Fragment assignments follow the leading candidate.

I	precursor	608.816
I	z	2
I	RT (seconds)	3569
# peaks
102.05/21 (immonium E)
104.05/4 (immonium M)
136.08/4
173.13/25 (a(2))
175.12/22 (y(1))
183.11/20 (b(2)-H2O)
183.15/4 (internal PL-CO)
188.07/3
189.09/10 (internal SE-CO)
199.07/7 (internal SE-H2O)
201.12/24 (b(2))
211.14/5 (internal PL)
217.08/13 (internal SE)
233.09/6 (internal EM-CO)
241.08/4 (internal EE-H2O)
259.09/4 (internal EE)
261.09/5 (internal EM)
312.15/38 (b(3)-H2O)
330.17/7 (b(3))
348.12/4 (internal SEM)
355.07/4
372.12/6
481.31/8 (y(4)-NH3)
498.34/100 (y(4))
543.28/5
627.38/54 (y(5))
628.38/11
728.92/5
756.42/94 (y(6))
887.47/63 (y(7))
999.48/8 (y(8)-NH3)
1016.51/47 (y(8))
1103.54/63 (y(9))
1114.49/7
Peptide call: ISEMEEPLLR (confident, 99%)
Chemical formula: C52H89N13O18S | Matched intensity: 93% | Bonds covered: 7 of 9 | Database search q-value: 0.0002 | Protein match: Male fertility factor kl3 (kl-3, A8Y5B7) | Position in protein: 1292-1301 | Neutral mass: 1215.617 Da

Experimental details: Source species: Drosophila melanogaster. Recorded for this sample: strain: w1118; material: sperm from seminal vesicles; time: 7 days old; medium: cornmeal medium. The proteins were cleaved with trypsin. Spectra from Q Exactive.